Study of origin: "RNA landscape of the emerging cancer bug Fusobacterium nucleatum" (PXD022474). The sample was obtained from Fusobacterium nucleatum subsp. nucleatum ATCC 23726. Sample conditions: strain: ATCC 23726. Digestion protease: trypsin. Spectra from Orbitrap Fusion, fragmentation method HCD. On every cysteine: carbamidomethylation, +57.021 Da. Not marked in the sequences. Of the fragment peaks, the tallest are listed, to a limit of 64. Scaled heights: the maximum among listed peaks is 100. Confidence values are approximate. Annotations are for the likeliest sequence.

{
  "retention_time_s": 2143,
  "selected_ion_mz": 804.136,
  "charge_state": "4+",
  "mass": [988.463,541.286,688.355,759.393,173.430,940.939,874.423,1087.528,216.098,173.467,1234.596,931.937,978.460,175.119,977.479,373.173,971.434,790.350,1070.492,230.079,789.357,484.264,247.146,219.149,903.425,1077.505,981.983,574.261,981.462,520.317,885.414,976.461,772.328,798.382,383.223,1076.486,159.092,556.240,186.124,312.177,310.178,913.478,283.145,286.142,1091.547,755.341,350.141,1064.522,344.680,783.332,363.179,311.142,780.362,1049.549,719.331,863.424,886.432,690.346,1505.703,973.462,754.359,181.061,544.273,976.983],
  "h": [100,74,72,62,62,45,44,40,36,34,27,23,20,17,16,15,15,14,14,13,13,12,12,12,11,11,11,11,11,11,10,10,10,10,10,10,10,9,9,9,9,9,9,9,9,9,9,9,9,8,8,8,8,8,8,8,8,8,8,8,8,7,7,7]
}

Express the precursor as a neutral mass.
It comes to 3212.515 Da, via (m/z − 1.00728) × 4.

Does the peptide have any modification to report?
No modification to report.

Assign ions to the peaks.
y1+ at 175.119; y2+ at 312.177; y4+ at 484.264; y5+ at 541.286; y6+ at 688.355; y6++ at 344.680; y7+ at 759.393; y8+ at 874.423; y9+ at 988.463; y10+ at 1087.528; y10++ at 544.273; y10+++ at 363.179; y11+ at 1234.596; y14+ at 1505.703; y18++ at 981.983; b12++ at 719.331; b14++ at 798.382; b17++ at 940.939; y9-NH3+ at 971.434; y18-NH3++ at 973.462; b5-H2O+ at 556.240; b14-H2O++ at 789.357; b17-H2O++ at 931.937; b18-H2O++ at 981.462; internal GK at 186.124; internal VF-CO at 219.149; internal ND at 230.079; internal VF at 247.146; internal LGD at 286.142; internal SLGD at 373.173; imm. W at 159.092

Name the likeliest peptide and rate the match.
ESKNDSELGKYWASLGDVFVNDAFGTAHR
Confidence: confident, 99%
Competing matches: none in contention

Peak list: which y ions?
y1, y2, y4, y5, y6, y7, y8, y9, y10, y11, y14 and y18.

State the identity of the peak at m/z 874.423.
The ion at m/z 874.423 is y8+, corresponding to the last 8 residues (DAFGTAHR), charge 1+.